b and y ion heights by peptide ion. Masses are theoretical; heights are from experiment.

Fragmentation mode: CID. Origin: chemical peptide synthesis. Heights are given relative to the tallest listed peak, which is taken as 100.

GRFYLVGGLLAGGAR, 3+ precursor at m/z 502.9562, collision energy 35
175.119|1 (y1); 180.603|1 (y4²⁺);
181.103|1 (b3²⁺); 214.130|1 (b2);
216.122|1 (y5²⁺); 246.156|3 (y2);
272.664|5 (y6²⁺); 303.178|21 (y3);
319.176|1 (b5²⁺); 329.206|2 (y7²⁺);
357.716|1 (y8²⁺); 360.199|100 (y4);
361.198|16 (b3); 368.711|4 (b6²⁺);
386.227|3 (y9²⁺); 397.221|2 (b7²⁺);
431.236|56 (y5); 435.761|1 (y10²⁺);
482.274|24 (b9²⁺); 492.303|1 (y11²⁺);
524.262|1 (b4); 544.320|20 (y6);
573.835|1 (y12²⁺); 574.335|94 (b11²⁺);
602.846|21 (b12²⁺); 631.356|8 (b13²⁺);
637.346|1 (b5); 647.369|1 (y13²⁺);
657.404|1 (y7); 666.875|5 (b14²⁺);
714.426|1 (y8); 736.414|3 (b6);
771.447|2 (y9); 793.436|2 (b7);
850.457|2 (b8); 870.516|1 (y10);
963.541|6 (b9); 1076.625|1 (b10)

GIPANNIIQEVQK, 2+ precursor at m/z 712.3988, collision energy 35
268.166|1 (b3); 275.171|1 (y2);
339.203|1 (b4); 374.240|1 (y3);
453.246|1 (b5); 486.280|1 (y8²⁺);
503.282|2 (y4); 543.301|1 (y9²⁺);
567.289|1 (b6); 578.820|1 (y10²⁺);
627.346|100 (y11²⁺); 631.341|2 (y5);
680.373|1 (b7); 683.888|1 (y12²⁺);
744.425|4 (y6); 793.457|1 (b8);
857.509|1 (y7); 921.515|1 (b9);
971.552|1 (y8); 1050.558|1 (b10);
1085.595|2 (y9); 1149.626|1 (b11);
1156.632|1 (y10); 1253.685|1 (y11);
1277.685|1 (b12)

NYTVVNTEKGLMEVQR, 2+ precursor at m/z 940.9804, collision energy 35
278.114|4 (b2); 303.178|4 (y2);
379.161|6 (b3); 402.246|11 (y3);
478.230|5 (b4); 480.768|2 (y8²⁺);
525.267|1 (b9²⁺); 531.289|14 (y4);
545.290|1 (y9²⁺); 577.298|5 (b5);
595.814|3 (y10²⁺); 610.320|1 (b11²⁺);
652.835|10 (y11²⁺); 662.329|26 (y5);
691.341|2 (b6); 702.369|24 (y12²⁺);
740.361|4 (b13²⁺); 751.903|25 (y13²⁺);
775.413|17 (y6); 792.389|5 (b7);
802.427|52 (y14²⁺); 832.435|100 (y7);
853.925|1 (b15²⁺); 883.959|12 (y15²⁺);
921.431|6 (b8); 960.530|54 (y8);
1049.526|5 (b9); 1089.572|32 (y9);
1106.548|6 (b10); 1190.620|39 (y10);
1219.632|12 (b11); 1304.663|88 (y11);
1350.672|6 (b12); 1403.731|63 (y12);
1479.715|8 (b13); 1502.800|16 (y13);
1578.783|5 (b14); 1603.847|8 (y14);
1706.842|5 (b15)

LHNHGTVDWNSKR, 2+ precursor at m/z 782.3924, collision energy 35
251.150|15 (b2); 303.214|1 (y2);
330.664|1 (b6²⁺); 365.193|12 (b3);
380.198|1 (b7²⁺); 390.246|3 (y3);
502.252|9 (b4); 503.259|1 (y8²⁺);
504.289|5 (y4); 530.752|1 (b9²⁺);
531.770|1 (y9²⁺); 559.274|5 (b5);
600.299|8 (y10²⁺); 631.289|10 (b11²⁺);
657.321|59 (y11²⁺); 660.321|5 (b6);
690.368|100 (y5); 695.337|2 (b12²⁺);
725.850|29 (y12²⁺); 759.390|10 (b7);
805.395|22 (y6); 874.417|54 (b8);
904.464|11 (y7); 1005.511|13 (y8);
1060.496|4 (b9); 1062.533|65 (y9);
1174.539|3 (b10); 1199.592|43 (y10);
1261.571|2 (b11); 1313.635|26 (y11);
1389.666|19 (b12)